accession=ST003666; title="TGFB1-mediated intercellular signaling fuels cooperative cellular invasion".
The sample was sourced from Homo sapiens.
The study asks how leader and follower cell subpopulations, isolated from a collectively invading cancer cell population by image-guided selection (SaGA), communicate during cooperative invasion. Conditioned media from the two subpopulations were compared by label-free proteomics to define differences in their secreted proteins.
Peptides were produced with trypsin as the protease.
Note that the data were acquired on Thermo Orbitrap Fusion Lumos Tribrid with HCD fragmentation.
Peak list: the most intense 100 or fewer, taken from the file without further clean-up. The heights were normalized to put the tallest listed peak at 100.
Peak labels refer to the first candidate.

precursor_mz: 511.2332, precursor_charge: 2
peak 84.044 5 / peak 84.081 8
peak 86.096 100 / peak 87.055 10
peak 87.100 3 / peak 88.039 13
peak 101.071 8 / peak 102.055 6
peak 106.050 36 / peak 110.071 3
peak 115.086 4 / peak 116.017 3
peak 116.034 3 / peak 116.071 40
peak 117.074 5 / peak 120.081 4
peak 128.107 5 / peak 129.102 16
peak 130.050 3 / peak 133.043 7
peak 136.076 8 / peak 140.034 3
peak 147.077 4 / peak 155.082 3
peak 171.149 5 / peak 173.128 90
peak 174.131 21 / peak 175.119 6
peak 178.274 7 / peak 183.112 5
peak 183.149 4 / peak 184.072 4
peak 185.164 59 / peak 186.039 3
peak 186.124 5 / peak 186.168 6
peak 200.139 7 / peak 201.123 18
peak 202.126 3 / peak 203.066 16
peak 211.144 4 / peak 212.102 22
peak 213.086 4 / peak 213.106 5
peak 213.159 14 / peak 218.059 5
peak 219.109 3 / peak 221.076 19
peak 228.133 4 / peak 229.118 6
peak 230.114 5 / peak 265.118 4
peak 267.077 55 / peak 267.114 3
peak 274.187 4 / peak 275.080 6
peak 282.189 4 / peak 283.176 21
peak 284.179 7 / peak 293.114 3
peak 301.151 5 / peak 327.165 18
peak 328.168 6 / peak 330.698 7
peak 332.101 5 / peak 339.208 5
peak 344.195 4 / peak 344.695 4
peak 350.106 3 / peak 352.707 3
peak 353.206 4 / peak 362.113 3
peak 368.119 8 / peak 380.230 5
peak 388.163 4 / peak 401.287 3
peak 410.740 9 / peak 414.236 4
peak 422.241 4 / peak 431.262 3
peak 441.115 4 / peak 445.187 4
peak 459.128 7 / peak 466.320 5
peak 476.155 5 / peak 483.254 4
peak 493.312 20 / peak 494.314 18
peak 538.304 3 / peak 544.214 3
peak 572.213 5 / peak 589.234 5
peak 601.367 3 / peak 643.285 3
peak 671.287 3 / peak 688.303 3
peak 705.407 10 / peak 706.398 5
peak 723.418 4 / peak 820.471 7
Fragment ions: 106.050: y1 +S; 221.076: y2 +D; 213.159: b2 +VI; 414.236: b5 +GSG; 688.303: b7 +C(+57.02)N; 88.039: y1-H2O; 203.066: y2-H2O; 671.287: b7-NH3; 185.164: a2; 332.101: int GC(+57.02)N; 362.113: int GSGC(+57.02); 388.163: int C(+57.02)NL; 445.187: int GC(+57.02)NL; 86.096: imm L/I; 87.055: imm N; 133.043: imm C(cam); 87.100: imm L/I 13C; 186.168: a2 13C
First choice: VIGSGC(+57.02)NLDS - 0.99
Modifications: carbamidomethylation on C6
Formula: C40H68N12O17S
Matched intensity: 31%
Bonds covered: 5 of 9
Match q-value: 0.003
Precursor neutral mass: 1020.452 Da
Specificity: one end was not made by the enzyme
Residues whose order the peaks leave open: V1-I2, G3-G5, C6-N7